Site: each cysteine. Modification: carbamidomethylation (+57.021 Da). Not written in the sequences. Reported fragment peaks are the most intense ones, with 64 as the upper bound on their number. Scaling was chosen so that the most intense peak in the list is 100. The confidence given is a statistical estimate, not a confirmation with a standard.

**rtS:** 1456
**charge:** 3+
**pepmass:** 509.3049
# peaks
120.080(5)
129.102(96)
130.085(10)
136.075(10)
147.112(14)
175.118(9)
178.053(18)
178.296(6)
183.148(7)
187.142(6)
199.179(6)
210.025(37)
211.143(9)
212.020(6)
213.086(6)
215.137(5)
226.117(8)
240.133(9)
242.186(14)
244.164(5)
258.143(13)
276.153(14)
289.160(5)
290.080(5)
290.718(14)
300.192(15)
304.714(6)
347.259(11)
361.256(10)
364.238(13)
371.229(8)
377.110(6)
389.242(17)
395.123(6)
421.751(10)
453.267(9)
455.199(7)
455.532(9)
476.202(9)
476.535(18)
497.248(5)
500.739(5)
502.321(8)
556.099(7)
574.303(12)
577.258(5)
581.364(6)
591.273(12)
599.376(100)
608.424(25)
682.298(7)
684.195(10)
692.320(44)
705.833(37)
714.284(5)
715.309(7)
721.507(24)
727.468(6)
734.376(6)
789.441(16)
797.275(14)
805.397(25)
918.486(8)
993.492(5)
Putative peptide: KRPIIIITSNNEK
Probability: 0.99
Error: -3.9 ppm
Share of listed intensity explained: 34%
Bond coverage: 6 of 12
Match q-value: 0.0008
Stretches of unproven order: K1-I5, S9-N11
Identified fragments:
129.102: y1-H2O
130.085: y1-NH3
147.112: y1
258.143: y2-H2O
276.153: y2
304.714: b5(2+)
361.256: b6(2+)
591.273: y5
608.424: b5
692.320: y6
721.507: b6
805.397: y7
918.486: y8

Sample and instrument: Proteolysis: trypsin. Fragmentation by HCD; spectra measured on LTQ Orbitrap Elite.